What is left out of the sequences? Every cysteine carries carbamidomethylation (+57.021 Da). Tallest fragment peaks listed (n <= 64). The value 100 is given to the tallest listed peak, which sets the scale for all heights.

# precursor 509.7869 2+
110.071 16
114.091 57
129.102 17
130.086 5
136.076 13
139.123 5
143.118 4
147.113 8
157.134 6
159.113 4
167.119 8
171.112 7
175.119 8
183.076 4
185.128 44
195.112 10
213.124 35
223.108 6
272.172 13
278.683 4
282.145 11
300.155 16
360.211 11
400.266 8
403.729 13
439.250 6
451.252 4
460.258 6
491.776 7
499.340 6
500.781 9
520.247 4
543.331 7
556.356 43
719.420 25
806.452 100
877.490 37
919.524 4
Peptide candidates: {"(+42.01)-VASYGVKPR": "99%"}
Cleavages seen: 8 of 8 | Neutral mass: 1017.559 Da
Annotated peaks: 175.119 y1; 272.172 y2; 400.266 y3; 499.340 y4; 556.356 y5; 278.683 y5^2; 719.420 y6; 360.211 y6^2; 806.452 y7; 403.729 y7^2; 877.490 y8; 439.250 y8^2; 213.124 b2; 300.155 b3; 195.112 b2-18; 282.145 b3-18; 114.091 a1; 185.128 a2; 500.781 parent-18^2; 136.076 Imm-Y

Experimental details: Sample origin: Homo sapiens. The sample was digested using trypsin. Which fragmentation method? HCD.